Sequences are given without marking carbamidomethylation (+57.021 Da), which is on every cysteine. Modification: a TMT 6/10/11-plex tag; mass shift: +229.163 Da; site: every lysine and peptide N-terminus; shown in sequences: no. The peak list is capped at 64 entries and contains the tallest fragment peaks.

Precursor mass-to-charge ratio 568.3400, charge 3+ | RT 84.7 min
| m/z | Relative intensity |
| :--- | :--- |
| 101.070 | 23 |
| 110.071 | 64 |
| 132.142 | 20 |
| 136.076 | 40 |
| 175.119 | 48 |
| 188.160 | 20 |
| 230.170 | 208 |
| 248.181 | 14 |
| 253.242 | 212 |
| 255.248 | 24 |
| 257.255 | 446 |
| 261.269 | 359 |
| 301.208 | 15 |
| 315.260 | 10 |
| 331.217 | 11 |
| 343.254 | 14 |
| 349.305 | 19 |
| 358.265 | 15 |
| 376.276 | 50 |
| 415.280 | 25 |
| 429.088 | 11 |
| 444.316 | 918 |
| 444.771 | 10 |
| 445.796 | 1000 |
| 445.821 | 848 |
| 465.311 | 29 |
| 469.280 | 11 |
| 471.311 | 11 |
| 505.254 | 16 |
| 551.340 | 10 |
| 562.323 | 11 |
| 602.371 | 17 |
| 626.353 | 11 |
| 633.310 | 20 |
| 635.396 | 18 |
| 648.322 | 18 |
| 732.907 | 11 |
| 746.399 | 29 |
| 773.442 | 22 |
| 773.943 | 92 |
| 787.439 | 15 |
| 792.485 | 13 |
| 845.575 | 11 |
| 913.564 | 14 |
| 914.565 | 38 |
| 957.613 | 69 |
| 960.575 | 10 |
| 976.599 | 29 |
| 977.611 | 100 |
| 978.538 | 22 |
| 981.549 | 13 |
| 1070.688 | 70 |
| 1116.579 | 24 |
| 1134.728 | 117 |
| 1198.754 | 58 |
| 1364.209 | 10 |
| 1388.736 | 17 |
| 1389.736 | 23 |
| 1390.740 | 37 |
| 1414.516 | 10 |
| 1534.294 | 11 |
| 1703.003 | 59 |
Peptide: KLEQIQAMQR
Posterior probability: 90%
Formula: C68[13C]8H133N19[15N]2O20S | Share of listed intensity explained: 12% | Cleavages seen: 7 of 9 | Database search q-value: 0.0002 | Order not fixed by the main ion series: L2-E3, M8-Q9
Fragment assignments:
y1	175.119
y4	505.254
y5	633.310
y6	746.399
y9	1116.579
b3^2+	415.280
b4	957.613
b5	1070.688
b6	1198.754
b7^2+	635.396
prec	1703.003
imm(Q)	101.070
intact tag	230.170

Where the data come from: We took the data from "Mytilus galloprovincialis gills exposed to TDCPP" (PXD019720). Organism of origin: Mytilus galloprovincialis. Recorded for this sample: run type: fraction series; material: gills; mixed conditions: control, solvent control (acetone) and TDCPP 10 µg/L at 7 and 28 days; extract: high pH reversed-phase peptide fraction; fraction: fraction 7. Proteins were subjected to digestion with trypsin. Acquisition was done on LTQ Orbitrap Elite.